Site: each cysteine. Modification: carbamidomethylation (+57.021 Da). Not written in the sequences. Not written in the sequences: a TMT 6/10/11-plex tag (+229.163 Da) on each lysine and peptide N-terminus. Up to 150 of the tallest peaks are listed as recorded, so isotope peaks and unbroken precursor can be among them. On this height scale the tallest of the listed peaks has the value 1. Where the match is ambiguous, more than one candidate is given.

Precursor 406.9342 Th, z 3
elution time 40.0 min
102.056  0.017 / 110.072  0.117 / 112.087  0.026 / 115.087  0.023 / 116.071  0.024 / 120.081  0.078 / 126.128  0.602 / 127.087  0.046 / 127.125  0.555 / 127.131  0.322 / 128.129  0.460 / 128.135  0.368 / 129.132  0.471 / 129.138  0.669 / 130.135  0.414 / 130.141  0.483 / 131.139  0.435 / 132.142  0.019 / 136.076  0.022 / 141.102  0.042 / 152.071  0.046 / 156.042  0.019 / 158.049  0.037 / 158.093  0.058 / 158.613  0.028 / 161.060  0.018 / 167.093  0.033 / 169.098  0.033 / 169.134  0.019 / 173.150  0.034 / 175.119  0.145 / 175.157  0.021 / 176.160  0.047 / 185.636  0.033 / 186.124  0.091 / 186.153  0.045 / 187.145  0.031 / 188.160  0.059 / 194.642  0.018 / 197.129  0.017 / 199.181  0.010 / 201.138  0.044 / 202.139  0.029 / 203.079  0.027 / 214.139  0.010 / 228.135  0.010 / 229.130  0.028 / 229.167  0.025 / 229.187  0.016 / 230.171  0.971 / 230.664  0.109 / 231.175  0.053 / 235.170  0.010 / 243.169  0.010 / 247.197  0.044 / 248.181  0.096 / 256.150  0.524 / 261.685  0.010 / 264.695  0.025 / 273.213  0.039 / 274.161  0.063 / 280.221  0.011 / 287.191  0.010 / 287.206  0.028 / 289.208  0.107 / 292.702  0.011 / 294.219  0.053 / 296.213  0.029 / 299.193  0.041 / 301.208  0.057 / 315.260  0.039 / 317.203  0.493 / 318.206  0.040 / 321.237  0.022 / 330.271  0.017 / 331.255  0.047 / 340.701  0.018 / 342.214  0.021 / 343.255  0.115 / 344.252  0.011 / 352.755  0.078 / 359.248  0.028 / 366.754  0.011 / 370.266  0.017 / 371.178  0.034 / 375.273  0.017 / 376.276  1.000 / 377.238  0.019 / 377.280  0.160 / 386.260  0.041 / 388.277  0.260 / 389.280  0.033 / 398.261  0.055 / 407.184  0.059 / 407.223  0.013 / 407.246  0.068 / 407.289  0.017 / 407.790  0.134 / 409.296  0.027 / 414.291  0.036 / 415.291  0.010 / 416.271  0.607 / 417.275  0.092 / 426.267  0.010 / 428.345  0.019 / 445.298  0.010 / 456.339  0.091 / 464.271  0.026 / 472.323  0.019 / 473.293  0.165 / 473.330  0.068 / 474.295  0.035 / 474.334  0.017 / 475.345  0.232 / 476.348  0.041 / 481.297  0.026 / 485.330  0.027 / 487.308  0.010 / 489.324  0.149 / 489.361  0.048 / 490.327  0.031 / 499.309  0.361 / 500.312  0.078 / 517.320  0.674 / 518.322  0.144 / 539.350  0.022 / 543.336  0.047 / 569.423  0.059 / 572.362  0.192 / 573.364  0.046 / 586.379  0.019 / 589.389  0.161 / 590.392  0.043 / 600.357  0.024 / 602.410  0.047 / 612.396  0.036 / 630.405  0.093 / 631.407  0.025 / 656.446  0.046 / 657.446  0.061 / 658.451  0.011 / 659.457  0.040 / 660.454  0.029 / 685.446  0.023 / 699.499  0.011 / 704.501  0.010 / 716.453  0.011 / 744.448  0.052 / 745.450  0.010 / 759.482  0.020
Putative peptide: SVTINVK 98%
Mods: only the fixed ones
Elemental formula: C49[13C]8H101N11[15N]2O15
Calculated mass: 1217.7749 Da
Protein match: Titin (Ttn, A2ASS6)
Residues: 24415-24421
Protein's organism: Mus musculus
Precursor neutral mass: 1217.781 Da
Fragment assignments: {"126.128": "reporter ion", "127.125": "reporter ion", "127.131": "reporter ion", "128.129": "reporter ion", "128.135": "reporter ion", "129.132": "reporter ion", "129.138": "reporter ion", "130.135": "reporter ion", "130.141": "reporter ion", "131.139": "reporter ion", "132.142": "reporter ion M+1", "228.135": "int IN", "230.171": "tag ion", "231.175": "tag ion M+1", "289.208": "a1", "317.203": "b1", "318.206": "b1 M+1", "359.248": "y1-NH3", "376.276": "y1", "377.280": "y1 M+1", "388.277": "a2", "389.280": "a2 M+1", "398.261": "b2-H2O", "416.271": "b2", "417.275": "b2 M+1", "475.345": "y2", "476.348": "y2 M+1", "489.324": "a3", "490.327": "a3 M+1", "499.309": "b3-H2O", "500.312": "b3-H2O M+1", "517.320": "b3", "518.322": "b3 M+1", "572.362": "y3-NH3", "573.364": "y3-NH3 M+1", "589.389": "y3", "590.392": "y3 M+1", "602.410": "a4", "612.396": "b4-H2O", "630.405": "b4", "631.407": "b4 M+1", "685.446": "y4-NH3", "716.453": "a5", "744.448": "b5", "745.450": "b5 M+1"}

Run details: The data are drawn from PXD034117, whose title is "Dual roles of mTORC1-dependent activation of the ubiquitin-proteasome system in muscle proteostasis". This sample is of Mus musculus origin. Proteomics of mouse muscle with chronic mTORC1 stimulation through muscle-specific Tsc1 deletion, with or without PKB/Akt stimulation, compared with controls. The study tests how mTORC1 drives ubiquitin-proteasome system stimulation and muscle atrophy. Conditions of this sample: material: skeletal muscle. Protein cleavage by trypsin. The instrument was Q Exactive HF.